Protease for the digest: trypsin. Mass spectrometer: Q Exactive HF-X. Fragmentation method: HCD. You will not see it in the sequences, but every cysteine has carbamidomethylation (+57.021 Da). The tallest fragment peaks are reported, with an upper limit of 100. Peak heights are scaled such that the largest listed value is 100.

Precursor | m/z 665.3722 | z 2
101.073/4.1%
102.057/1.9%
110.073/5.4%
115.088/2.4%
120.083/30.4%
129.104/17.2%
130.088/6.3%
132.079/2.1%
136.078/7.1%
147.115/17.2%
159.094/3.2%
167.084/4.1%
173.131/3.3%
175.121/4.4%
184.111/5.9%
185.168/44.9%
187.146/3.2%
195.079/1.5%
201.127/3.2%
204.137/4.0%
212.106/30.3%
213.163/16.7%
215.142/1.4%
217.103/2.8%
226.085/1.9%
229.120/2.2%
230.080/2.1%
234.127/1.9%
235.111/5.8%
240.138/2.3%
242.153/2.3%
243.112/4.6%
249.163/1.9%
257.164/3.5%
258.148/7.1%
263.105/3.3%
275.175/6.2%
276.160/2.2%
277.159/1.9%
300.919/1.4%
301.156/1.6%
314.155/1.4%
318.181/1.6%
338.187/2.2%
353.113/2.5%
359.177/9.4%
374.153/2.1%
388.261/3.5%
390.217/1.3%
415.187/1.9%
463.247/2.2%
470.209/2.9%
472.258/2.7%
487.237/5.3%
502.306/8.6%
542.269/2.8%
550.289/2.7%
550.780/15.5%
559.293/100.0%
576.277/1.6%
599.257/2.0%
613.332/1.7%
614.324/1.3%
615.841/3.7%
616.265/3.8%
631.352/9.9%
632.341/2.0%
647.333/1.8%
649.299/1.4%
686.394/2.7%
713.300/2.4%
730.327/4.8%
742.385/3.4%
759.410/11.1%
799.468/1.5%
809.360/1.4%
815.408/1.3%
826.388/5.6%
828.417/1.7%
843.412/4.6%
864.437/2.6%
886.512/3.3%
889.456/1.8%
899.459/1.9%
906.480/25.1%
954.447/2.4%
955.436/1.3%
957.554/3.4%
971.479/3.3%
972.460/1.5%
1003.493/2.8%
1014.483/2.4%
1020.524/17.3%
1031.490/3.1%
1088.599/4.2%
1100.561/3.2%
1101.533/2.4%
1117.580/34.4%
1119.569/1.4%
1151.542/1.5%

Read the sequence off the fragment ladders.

The 2+ precursor at m/z 665.3722 corresponds to a neutral mass of 1328.730 Da.

y fragments, read from the C-terminus, starting with one water and one proton (19.018):
y1 147.115: +128.097 = K
y2 275.175: +128.060 = Q
y3 388.261: +113.086 = L/I
y4 502.306: +114.045 = N
y5 631.352: +129.046 = E
y6 759.410: +128.058 = Q
y7 906.480: +147.070 = F
y8 1020.524: +114.044 = N
y9 1117.580: +97.056 = P
Interval from the last y ion to the full peptide (MH+): 212.16 = a gap that fits L/I + V (order open)

Sequence with mass gaps: <212.16>PNFQENLQK. Mass does not tell L from I, so L stands for either.

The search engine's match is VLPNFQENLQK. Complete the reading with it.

VL accounts for the 212.16 gap (calc. 212.152).
Its calculated mass is 1328.709 Da, and the precursor gives 1328.730.

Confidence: firm
Explained peaks: y9++ = 559.293, a2 = 185.168, y9 = 1117.580, immonium F = 120.083, int PN = 212.106, y7 = 906.480, y8 = 1020.524, y1 = 147.115, y1-H2O = 129.104, b2 = 213.163, y9-NH3++ = 550.780, y6 = 759.410, y5 = 631.352, int PNF = 359.177, y4 = 502.306, y2-NH3 = 258.148, y1-NH3 = 130.088, y2 = 275.175, int PN-CO = 184.111, int PNFQ = 487.237, int PNFQEN = 730.327, immonium Q = 101.073, y10++ = 615.841, y2-H2O = 257.164, y3 = 388.261, y6-NH3 = 742.385, y9-NH3 = 1100.561, y8-NH3 = 1003.493, int LPNF = 472.258, y9-H2O++ = 550.289, int LQ = 242.153, immonium E = 102.057, y7-NH3 = 889.456, y5-NH3 = 614.324